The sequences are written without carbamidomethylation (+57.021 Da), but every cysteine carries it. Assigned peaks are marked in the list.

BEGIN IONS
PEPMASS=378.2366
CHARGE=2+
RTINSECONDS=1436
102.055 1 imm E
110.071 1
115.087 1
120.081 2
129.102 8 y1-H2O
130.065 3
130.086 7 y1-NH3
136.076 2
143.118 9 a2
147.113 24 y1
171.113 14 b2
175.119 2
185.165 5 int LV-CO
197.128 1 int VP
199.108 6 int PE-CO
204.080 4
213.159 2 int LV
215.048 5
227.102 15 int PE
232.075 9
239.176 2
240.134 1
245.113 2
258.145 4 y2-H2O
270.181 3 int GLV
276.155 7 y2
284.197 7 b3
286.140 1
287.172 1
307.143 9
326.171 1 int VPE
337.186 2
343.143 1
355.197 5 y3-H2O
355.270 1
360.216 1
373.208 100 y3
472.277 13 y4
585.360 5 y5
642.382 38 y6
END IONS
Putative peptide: LGLVPEK (possible, 50%) / LGIVPEK (possible, 50%)
Mass alone cannot separate the I and L versions.

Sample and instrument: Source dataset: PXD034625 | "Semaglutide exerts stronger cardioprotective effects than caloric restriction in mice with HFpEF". The sample is from Mus musculus. Sample conditions: material: blood plasma. Peptides were produced with trypsin as the protease. Fragmentation type: HCD.